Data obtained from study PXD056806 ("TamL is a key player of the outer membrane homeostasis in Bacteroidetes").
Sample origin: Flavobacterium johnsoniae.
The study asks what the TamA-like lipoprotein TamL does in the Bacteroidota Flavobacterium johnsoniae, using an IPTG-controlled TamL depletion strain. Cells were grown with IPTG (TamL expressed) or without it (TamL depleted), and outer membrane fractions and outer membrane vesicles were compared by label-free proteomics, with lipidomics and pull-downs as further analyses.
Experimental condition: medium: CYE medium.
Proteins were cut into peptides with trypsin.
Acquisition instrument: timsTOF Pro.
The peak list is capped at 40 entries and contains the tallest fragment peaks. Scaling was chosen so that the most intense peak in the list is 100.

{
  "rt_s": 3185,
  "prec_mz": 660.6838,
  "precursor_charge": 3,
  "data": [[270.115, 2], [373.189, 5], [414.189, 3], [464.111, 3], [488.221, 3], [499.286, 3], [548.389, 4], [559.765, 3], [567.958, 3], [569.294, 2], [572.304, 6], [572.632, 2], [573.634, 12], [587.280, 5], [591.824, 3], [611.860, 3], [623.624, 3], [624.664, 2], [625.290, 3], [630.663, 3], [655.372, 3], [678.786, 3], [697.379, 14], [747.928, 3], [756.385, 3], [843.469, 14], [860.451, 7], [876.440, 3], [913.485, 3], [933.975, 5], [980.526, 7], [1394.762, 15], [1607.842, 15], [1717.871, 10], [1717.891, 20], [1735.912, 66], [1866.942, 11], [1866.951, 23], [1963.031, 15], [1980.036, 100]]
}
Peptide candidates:
#1 LMQDVGDKLHAGNIELAR (90%)
Modifications: none; Theoretical neutral mass: 1979.0258 Da; Precursor error: +1.9 ppm; Explained intensity: 70%; Backbone bonds with an ion: 7 of 17; Order not fixed by the main ion series: G6-L9, A11-R18
Fragment matches: y(8) 843.469, y(9) 980.526, y(13)(2+) 697.379, y(15) 1607.842, y(16) 1735.912, y(17) 1866.951, y(17)(2+) 933.975, b(3) 373.189, b(4) 488.221, b(5) 587.280, b(10)(2+) 569.294, y(16)-H2O 1717.891, b(16)-NH3 1717.871, precursor 1980.036